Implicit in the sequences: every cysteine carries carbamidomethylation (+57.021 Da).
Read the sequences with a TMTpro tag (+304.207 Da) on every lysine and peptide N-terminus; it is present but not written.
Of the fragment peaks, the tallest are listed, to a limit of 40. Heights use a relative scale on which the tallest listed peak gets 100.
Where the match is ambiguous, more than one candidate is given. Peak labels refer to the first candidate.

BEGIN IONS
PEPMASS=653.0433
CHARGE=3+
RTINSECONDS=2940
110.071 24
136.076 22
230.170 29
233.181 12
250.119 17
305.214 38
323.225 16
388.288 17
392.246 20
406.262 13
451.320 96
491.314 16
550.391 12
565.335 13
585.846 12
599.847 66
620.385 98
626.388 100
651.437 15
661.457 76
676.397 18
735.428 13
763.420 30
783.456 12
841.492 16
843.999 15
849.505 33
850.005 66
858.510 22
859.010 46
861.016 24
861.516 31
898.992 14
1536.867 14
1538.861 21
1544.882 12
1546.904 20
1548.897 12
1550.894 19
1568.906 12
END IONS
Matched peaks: 305.214 is intact tag, 392.246 is b1+, 451.320 is y1+, 491.314 is b2+, 565.335 is b8++, 599.847 is b9-H3PO4++, 620.385 is precursor-H3PO4+++, 661.457 is y3+, 676.397 is b4+, 735.428 is a5+, 763.420 is b5+
Leading candidate: SVGQSPLRS[+79.9663]PLK
Confidence: high
PTMs: phosphorylation on S9
Monoisotopic mass: 1956.1055 Da
Error: +1.3 ppm
Matched intensity: 42%
Organism: Homo sapiens
Observed mass: 1956.108 Da
Order taken from the database: G3-Q4, P6-R8, P10-L11

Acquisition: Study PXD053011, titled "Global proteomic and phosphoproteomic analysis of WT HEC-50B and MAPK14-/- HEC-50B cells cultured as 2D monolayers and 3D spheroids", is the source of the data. Organism: Homo sapiens. Sample details: strain: HEC-50B; material: cells; time: 12 days culture; extract: phosphopeptides (Fe-NTA enrichment); mixed conditions: wild type and MAPK14 knockout, 2D monolayer and 3D spheroid; fraction: 1. Enzyme used for proteolysis: trypsin. Mass spectrometer: Orbitrap Exploris 480. Fragmentation method: HCD.